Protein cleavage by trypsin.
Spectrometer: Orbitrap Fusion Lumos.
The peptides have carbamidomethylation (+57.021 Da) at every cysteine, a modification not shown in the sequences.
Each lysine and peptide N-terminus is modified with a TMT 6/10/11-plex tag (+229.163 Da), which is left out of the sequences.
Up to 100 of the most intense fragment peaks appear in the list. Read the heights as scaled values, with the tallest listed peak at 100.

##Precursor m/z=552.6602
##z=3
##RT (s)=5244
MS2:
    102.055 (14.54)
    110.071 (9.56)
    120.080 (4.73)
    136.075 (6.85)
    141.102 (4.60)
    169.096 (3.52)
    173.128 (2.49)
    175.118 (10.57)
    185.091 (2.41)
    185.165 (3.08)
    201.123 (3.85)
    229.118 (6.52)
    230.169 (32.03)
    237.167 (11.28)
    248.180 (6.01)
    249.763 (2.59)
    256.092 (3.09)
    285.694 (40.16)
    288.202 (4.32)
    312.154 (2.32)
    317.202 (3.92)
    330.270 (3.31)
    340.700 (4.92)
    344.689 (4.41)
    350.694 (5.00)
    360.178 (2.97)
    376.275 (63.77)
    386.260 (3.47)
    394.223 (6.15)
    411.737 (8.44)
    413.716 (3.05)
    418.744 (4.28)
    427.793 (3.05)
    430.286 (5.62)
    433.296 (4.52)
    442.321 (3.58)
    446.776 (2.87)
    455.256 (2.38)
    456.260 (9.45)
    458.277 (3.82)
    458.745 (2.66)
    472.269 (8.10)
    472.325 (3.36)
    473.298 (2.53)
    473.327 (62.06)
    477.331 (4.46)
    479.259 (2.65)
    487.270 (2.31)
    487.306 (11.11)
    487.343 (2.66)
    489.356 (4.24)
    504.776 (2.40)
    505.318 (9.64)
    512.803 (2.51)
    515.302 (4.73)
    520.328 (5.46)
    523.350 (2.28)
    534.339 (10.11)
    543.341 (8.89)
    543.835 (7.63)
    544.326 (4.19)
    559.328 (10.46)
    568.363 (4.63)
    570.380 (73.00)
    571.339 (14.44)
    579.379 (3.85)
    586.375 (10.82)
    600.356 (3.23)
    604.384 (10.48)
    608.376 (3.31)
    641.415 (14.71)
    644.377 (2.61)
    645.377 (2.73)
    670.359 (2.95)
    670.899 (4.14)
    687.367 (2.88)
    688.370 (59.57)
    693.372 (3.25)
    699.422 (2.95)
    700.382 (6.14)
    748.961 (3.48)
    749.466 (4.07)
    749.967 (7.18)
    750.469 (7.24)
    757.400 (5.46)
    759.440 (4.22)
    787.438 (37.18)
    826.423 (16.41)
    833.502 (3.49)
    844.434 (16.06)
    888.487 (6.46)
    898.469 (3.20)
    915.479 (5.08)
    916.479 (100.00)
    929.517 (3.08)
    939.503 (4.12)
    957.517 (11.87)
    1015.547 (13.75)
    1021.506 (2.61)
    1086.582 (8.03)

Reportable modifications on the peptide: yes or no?
No modifications to list.

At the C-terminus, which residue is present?
Residue: lysine (K).

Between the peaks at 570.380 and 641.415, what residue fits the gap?
The gap comes to 71.035. The residue that fits is alanine (A), residue mass 71.037.

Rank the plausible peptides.
1. SIEEVEVAPPK (firm)

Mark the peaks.
102.055 = imm(E), 141.102 = int AP-CO, 169.096 = int AP, 201.123 = int EV-CO, 229.118 = int EV, 230.169 = cleaved tag, 237.167 = y2++, 285.694 = y3++, 317.202 = b1+, 376.275 = y1+, 430.286 = b2+, 473.327 = y2+, 559.328 = b3+, 570.380 = y3+, 641.415 = y4+, 670.359 = b4-H2O+, 688.370 = b4+, 759.440 = a5+, 787.438 = b5+, 888.487 = a6+, 898.469 = b6-H2O+, 916.479 = b6+, 1015.547 = b7+, 1086.582 = b8+

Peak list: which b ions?
b1, b2, b3, b4, b5, b6, b7 and b8.

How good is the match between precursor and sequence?
Using the theoretical m/z of 552.6589, one obtains an error of +2.4 ppm.

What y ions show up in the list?
y1, y2, y3 and y4.

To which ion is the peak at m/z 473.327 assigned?
At m/z 473.327: y2+, corresponding to the last 2 residues (PK), charge 1+.